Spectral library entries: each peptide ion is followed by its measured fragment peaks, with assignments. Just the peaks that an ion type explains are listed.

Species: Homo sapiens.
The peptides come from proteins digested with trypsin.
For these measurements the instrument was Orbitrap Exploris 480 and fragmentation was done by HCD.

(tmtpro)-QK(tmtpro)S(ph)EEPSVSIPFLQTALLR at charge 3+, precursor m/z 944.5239
[120.0807, 89] (F immonium)
[175.1190, 141] (y1)
[185.0920, 49] (PS internal)
[217.1330, 55] (PF-CO internal)
[245.1289, 49] (PF internal)
[305.2142, 81] (cleaved tag)
[433.2736, 68] (b1)
[467.8027, 82] (b3-H3PO4++)
[472.3267, 51] (y4)
[486.2712, 46] (PFLQ internal)
[532.3235, 122] (b4-H3PO4++)
[573.3741, 58] (y5)
[596.8445, 270] (b5-H3PO4++)
[645.8297, 70] (b5++)
[688.8864, 137] (b7-H3PO4++)
[701.4323, 99] (y6)
[738.4211, 115] (b8-H3PO4++)
[781.9375, 219] (b9-H3PO4++)
[814.5142, 97] (y7)
[821.9200, 89] (b9-H2O++)
[838.4765, 62] (b10-H3PO4++)
[911.8658, 121] (precursor-H3PO4+++)
[961.5878, 76] (y8)
[1041.6154, 41] (y9-NH3)
[1058.6360, 999] (y9)
[1171.7219, 89] (y10)
[1192.6757, 62] (b5-H3PO4)
[1258.7531, 205] (y11)
[1357.8231, 63] (y12)
[1541.9064, 355] (y14)
[1670.9468, 50] (y15)
Chance of being right: 99%